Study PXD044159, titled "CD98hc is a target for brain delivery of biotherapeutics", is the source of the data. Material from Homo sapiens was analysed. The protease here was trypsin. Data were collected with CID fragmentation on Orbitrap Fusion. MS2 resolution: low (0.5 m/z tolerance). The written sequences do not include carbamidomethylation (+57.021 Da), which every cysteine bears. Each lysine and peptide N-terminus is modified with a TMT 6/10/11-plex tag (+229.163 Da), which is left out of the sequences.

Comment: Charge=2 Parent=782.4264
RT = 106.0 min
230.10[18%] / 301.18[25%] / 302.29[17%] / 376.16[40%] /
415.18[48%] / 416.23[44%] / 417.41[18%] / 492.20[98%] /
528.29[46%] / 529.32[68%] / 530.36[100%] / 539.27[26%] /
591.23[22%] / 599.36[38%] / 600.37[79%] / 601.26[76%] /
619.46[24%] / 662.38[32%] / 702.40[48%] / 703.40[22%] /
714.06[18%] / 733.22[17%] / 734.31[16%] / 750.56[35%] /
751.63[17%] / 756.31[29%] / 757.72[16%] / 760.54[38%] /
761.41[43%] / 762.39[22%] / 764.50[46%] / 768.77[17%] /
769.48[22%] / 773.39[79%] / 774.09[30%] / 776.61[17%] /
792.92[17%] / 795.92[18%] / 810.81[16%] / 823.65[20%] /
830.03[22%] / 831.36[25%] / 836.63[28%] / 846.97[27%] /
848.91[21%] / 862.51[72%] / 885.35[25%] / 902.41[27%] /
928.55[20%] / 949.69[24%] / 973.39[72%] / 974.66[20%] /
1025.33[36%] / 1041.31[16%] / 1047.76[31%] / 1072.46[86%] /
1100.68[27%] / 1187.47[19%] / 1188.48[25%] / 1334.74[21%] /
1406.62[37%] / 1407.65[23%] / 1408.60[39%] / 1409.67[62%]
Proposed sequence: FDVAAEYYK (prob. 99%)
Modified residues: only the fixed ones
Monoisotopic mass: 1562.8386 Da
Share of listed intensity explained: 35%
Backbone bonds with an ion: 8 of 8
Residues whose order the peaks leave open: none
Matched peaks:
- 376.16: y1
- 492.20: b2
- 539.27: y2
- 591.23: b3
- 662.38: b4
- 702.40: y3
- 703.40: y3 iso1
- 733.22: b5
- 773.39: prec-18^2+
- 831.36: y4
- 862.51: b6
- 885.35: y5-17
- 902.41: y5
- 973.39: y6
- 1025.33: b7
- 1072.46: y7
- 1187.47: y8
- 1188.48: b8